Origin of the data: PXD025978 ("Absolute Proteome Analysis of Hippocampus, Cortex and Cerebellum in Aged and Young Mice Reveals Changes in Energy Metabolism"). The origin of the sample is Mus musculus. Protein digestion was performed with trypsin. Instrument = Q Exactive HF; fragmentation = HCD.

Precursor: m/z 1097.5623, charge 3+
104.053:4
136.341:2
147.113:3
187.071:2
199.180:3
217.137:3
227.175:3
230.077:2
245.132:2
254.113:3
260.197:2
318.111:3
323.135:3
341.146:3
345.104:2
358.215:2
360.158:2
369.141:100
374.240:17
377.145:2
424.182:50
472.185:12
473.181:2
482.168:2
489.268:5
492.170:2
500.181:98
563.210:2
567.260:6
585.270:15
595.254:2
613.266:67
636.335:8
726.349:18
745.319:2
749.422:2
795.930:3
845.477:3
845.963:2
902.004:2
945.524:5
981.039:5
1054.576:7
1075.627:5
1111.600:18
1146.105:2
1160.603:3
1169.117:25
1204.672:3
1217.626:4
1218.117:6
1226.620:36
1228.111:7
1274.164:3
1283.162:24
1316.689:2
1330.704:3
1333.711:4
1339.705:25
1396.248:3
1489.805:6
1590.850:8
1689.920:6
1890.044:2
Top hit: [Gln->pyro-Glu]-QAADMILLDDNFASIVTGVEEGRLIFDNLK - 99%
Theoretical neutral mass: 3289.6540 Da | Precursor error: +3.3 ppm | Bond coverage: 24 of 29 | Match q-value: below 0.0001 | Neutral mass: 3289.665 Da
Peaks accounted for: [(104.053, "M immonium"), (147.113, "y1"), (187.071, "int(AD)"), (199.180, "int(IL-CO)"), (217.137, "int(MI-CO)"), (227.175, "int(IL)"), (230.077, "int(DN)"), (245.132, "int(MI)"), (254.113, "b3"), (260.197, "y2"), (318.111, "int(ADM)"), (341.146, "a4"), (345.104, "int(DDN)"), (358.215, "int(MIL)"), (360.158, "int(DMI)"), (369.141, "b4"), (374.240, "y3"), (377.145, "int(DNF)"), (472.185, "a5"), (482.168, "b5-H2O"), (489.268, "y4"), (492.170, "int(DDNF)"), (500.181, "b5"), (585.270, "a6"), (595.254, "b6-H2O"), (613.266, "b6"), (636.335, "y5"), (726.349, "b7"), (749.422, "y6"), (795.930, "y14 2+"), (902.004, "y16 2+"), (945.524, "y17 2+"), (981.039, "y18 2+"), (1054.576, "y19 2+"), (1075.627, "y9"), (1111.600, "y20 2+"), (1160.603, "y21-NH3 2+"), (1169.117, "y21 2+"), (1204.672, "y10"), (1217.626, "y22-H2O 2+"), (1218.117, "y22-NH3 2+"), (1226.620, "y22 2+"), (1274.164, "y23-H2O 2+"), (1283.162, "y23 2+"), (1316.689, "y11-NH3"), (1330.704, "y24-H2O 2+"), (1333.711, "y11"), (1339.705, "y24 2+"), (1396.248, "y25 2+"), (1489.805, "y13"), (1590.850, "y14"), (1689.920, "y15"), (1890.044, "y17")]